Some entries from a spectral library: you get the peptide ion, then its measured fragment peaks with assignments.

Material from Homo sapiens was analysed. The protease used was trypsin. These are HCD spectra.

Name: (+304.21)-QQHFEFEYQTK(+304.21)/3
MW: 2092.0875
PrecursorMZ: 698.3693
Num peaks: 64
110.071 100 imm. H
120.081 36 imm. F
136.076 14 imm. Y
175.119 20
181.097 3
221.103 4
230.172 8
233.181 6
249.123 7 int FE-CO
277.118 16 int FE
285.135 5 int HF
304.162 52
305.215 12 intact tag
327.189 7
335.703 47
349.700 62 b3^2+
388.290 5
409.237 12
423.234 22 b4^2+
433.275 29 b1
440.284 4
448.746 7
450.299 6
451.322 30 y1
468.280 11
473.758 9
484.265 6
487.755 55 b5^2+
533.337 8 a2
547.291 8
552.369 42 y2
561.288 8 b6^2+
561.334 69 b2
561.791 16
581.364 12
612.312 5
625.810 12 b7^2+
626.310 19
662.418 4 y3-H2O
663.404 13 y3-NH3
670.396 12 a3
680.430 34 y3
717.352 4
793.515 9
816.421 4
843.491 17 y4
845.460 6 b4
921.574 3
929.505 8
972.534 6 y5
974.507 7 b5
1093.622 11
1119.599 4 y6
1120.602 4 y6 isotope
1164.610 4
1218.614 7
1234.642 17
1235.638 51
1236.639 58
1241.655 13
1242.656 14
1249.648 4
1250.623 4 b7
1251.616 5 b7 isotope
Match confidence: 0.99

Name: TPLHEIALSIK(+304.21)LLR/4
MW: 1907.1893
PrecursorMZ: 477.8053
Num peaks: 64
110.071 84 imm. H
120.081 19
136.075 30
157.133 9
166.061 7
171.113 13 a2
173.128 16
175.119 35 y1
183.149 12
239.114 10 int HE-CO
249.098 9 int HE-H2O
251.150 19 int LH
265.118 26
267.109 28 int HE
271.176 9 y2-NH3
281.671 24
288.202 7 y2
289.650 8 b5^2+
293.113 34
305.215 10 intact tag
332.195 23
348.203 15 int PLH
362.182 10 int LHE-H2O
380.193 19 int LHE
388.289 13
401.286 15 y3
408.187 14
417.299 37 y4^2+
421.256 8 a4
449.250 17 b4
451.230 7 int HEIA
451.321 35
473.841 22 y5^2+
517.356 100 y6^2+
533.008 18 y11^3+
546.393 7 int IK(+304.21)
560.282 9 b5-H2O
564.404 25
573.898 44 y7^2+
578.292 37 b5
590.328 11 int PLHEI
609.417 52 y8^2+
633.427 9 int SIK(+304.21)
661.365 14 int PLHEIA
663.473 19
665.959 30 y9^2+
691.376 13 b6
730.479 37 y10^2+
746.510 7 int LSIK(+304.21)
762.412 18 b7
799.011 9 y11^2+
872.568 14
873.568 16
876.578 12
877.581 14
878.585 15
985.653 8
986.652 10
989.660 7
990.663 8
1056.689 9
1057.690 11
1061.701 10
1062.705 11
Match confidence: 0.99